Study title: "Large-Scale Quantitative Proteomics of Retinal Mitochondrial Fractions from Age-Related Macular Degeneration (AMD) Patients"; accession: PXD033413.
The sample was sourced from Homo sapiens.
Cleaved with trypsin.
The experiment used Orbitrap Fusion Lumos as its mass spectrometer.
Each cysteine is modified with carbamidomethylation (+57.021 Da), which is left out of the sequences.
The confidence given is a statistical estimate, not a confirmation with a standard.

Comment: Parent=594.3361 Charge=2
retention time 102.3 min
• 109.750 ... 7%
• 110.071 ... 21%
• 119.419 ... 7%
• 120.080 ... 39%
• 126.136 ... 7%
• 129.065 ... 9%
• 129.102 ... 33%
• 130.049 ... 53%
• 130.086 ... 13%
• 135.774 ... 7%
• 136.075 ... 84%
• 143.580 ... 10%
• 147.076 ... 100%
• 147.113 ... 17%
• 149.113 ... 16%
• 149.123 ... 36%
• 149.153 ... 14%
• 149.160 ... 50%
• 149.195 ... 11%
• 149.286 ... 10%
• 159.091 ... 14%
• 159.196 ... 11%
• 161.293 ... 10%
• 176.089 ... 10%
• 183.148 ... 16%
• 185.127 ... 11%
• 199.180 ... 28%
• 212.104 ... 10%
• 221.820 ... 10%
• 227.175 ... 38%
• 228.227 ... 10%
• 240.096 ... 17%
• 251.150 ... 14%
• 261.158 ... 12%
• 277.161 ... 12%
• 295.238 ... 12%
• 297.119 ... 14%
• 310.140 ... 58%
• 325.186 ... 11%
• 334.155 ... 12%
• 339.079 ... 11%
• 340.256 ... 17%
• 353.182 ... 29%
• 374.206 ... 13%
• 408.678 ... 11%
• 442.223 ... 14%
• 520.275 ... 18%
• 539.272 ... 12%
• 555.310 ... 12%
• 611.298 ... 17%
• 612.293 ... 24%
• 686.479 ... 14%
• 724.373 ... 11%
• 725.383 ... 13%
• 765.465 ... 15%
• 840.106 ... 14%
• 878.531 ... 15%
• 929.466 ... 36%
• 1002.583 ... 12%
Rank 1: LLIAQEPLYQ
Match probability: 99%
Chemical formula: C56H90N12O16; Share of listed intensity explained: 37%; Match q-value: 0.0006; Protein: Utrophin (UTRN, P46939); Position in protein: 1749-1758; Protein's organism: Homo sapiens; Precursor neutral mass: 1186.658 Da; Residues whose order the peaks leave open: A4-E6, P7-L8
Peak assignments: y1+ = 147.076, imm Y = 136.075, y2+ = 310.140, y1-NH3+ = 130.049, b2+ = 227.175, a2+ = 199.180, y4+ = 520.275, b3+ = 340.256, b8+ = 878.531, int PLY = 374.206, y1-H2O+ = 129.065